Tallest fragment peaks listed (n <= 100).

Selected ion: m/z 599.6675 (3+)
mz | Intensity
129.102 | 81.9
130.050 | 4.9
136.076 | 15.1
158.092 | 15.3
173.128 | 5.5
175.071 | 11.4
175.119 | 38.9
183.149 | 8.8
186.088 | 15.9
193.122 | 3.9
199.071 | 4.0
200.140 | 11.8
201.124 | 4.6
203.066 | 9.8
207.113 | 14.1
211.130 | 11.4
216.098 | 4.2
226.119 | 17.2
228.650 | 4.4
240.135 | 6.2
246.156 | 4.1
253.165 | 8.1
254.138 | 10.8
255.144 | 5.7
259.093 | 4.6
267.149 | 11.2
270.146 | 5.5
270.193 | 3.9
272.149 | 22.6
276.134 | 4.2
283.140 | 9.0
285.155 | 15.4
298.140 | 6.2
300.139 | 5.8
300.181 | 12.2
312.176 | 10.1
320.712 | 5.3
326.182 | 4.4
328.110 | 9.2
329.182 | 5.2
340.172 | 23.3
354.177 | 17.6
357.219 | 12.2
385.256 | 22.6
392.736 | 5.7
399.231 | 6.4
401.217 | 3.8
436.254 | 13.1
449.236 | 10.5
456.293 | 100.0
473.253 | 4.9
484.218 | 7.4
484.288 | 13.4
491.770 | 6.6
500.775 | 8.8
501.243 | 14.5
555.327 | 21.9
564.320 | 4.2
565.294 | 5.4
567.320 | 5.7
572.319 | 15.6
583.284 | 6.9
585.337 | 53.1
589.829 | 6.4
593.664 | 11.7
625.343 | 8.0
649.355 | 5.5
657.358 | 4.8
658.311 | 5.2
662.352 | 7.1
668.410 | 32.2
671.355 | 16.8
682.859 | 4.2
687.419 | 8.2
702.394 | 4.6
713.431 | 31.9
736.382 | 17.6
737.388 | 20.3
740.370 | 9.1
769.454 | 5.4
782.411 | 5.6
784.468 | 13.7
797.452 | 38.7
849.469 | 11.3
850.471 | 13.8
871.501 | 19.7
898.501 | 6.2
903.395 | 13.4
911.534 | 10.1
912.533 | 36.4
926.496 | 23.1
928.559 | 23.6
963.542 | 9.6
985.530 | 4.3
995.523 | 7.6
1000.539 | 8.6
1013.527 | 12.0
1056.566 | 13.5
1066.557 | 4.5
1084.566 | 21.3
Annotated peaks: [(175.119, "y1"), (246.156, "y2"), (456.293, "y4"), (228.650, "y4²⁺"), (585.337, "y5"), (713.431, "y6"), (357.219, "y6²⁺"), (784.468, "y7"), (392.736, "y7²⁺"), (871.501, "y8"), (436.254, "y8²⁺"), (1000.539, "y9"), (500.775, "y9²⁺"), (565.294, "y10²⁺"), (657.358, "y12²⁺"), (270.193, "b2"), (484.288, "b4"), (555.327, "b5"), (668.410, "b6"), (797.452, "b7"), (399.231, "b7²⁺"), (926.496, "b8"), (1013.527, "b9"), (1084.566, "b10"), (671.355, "b12²⁺"), (158.092, "y1-NH3"), (567.320, "y5-H2O"), (491.770, "y9-H2O²⁺"), (253.165, "b2-NH3"), (995.523, "b9-H2O"), (1066.557, "b10-H2O"), (662.352, "b12-H2O²⁺"), (769.454, "a7"), (898.501, "a8"), (985.530, "a9"), (1056.566, "a10"), (593.664, "parent-H2O³⁺"), (200.140, "AK internal"), (259.093, "EE internal"), (329.182, "AKE internal")]
Match: LRVDALEESAKEPLAR (near certain)
Precursor mass error: +0.8 ppm | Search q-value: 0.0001 | Protein: Efflux transporter, outer membrane efflux protein (MXAN_3905, Q1D5I8) | Protein's organism: Myxococcus xanthus | Neutral mass: 1795.981 Da

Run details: In terms of species, the sample is from Myxococcus xanthus DK 1622. Sample conditions: strain: DK1622 derivative. Enzyme used for proteolysis: trypsin. Acquisition instrument: Q Exactive.